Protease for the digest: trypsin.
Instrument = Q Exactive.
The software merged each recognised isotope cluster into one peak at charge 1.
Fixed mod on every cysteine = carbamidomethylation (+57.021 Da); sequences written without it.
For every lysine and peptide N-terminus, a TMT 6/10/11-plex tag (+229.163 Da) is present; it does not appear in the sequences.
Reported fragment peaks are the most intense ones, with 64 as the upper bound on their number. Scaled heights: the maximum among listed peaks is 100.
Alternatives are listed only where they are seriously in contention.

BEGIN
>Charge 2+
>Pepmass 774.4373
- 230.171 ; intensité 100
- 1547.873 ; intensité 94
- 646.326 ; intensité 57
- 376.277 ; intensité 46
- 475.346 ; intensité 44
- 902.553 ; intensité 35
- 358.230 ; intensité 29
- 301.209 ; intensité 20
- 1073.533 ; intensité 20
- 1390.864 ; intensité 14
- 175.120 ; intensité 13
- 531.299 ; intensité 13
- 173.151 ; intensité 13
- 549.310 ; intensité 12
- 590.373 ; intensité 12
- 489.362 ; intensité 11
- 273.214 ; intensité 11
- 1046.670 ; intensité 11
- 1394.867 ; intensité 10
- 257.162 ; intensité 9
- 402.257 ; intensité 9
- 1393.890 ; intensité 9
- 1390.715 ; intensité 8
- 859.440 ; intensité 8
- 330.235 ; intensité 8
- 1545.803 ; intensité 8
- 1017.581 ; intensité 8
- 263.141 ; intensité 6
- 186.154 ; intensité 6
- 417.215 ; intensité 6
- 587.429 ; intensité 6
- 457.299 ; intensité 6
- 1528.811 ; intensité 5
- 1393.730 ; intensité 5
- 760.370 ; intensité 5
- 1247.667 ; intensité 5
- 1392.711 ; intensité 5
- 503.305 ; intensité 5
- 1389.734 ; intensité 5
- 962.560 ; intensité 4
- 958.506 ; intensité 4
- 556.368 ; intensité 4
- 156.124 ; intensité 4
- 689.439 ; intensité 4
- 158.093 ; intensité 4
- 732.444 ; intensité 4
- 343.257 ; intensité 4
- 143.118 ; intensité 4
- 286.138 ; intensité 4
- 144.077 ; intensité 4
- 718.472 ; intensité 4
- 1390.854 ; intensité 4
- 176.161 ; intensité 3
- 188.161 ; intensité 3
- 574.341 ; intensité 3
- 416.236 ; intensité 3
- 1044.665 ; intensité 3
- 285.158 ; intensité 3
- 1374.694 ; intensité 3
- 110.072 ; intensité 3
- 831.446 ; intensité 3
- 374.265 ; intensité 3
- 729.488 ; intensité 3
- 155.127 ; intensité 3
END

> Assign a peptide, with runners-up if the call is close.
ATEN[Deamidated]GGVVDVK (confidence 99%)

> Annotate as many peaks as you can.
230.171: whole tag | 273.214: a1 | 301.209: b1 | 374.265: a2 | 376.277: y1 | 402.257: b2 | 475.346: y2 | 503.305: a3 | 531.299: b3 | 590.373: y3 | 646.326: b4 | 689.439: y4 | 760.370: b6 | 831.446: a7 | 859.440: b7 | 902.553: y7 | 958.506: b8 | 1017.581: y8 | 1073.533: b9 | 1247.667: y10 | 1547.873: p

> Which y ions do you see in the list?
y1, y2, y3, y4, y7, y8 and y10.